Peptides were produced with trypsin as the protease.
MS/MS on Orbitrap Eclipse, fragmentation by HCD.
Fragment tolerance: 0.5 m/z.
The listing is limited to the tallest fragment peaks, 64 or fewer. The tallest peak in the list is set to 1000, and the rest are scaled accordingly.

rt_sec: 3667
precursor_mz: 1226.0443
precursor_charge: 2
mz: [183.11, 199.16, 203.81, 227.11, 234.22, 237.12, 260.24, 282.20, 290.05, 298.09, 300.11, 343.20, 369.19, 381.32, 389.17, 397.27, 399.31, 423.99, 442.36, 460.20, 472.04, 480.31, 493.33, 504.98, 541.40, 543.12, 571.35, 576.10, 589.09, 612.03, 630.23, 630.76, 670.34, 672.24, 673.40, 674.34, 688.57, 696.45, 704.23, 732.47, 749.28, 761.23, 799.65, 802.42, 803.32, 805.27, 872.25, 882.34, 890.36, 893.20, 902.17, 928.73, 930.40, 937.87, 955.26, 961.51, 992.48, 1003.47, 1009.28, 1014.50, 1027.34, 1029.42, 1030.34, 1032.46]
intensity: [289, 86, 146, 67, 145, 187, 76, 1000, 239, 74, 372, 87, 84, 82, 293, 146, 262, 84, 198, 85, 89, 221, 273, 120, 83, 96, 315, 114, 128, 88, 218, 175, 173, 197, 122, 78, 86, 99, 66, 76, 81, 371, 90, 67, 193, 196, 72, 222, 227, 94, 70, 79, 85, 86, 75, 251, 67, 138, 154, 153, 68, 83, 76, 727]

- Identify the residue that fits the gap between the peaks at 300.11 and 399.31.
  Here the gap is 99.20, a match for valine (V) with its residue mass of 99.07.

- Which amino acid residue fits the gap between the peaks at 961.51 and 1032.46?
  The gap is 70.95, which matches alanine (A), residue mass 71.04.

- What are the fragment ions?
  b3-H2O: 282.20
y10: 1032.46
b3: 300.11
y7: 761.23
b2-H2O: 183.11
y5: 493.33
b4: 399.31
y9: 961.51
y8: 890.36
y6: 630.23
b6-H2O: 670.34
y10-H2O: 1014.50
y2: 234.22
b6: 688.57
b9: 1029.42
b5-H2O: 541.40
b4-H2O: 381.32
y8-H2O: 872.25

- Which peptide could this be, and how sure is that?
  1) VTVVC[+57.0215]EPEDYAGVAAEMHGSDSK (very high)

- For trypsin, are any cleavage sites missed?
  None were missed.

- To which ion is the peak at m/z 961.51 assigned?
  The peak at m/z 961.51 is y9: the last 9 residues (AEMHGSDSK), charge 1+.

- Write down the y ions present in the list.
  y2, y5, y6, y7, y8, y9 and y10.

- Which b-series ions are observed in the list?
  b3, b4, b6 and b9.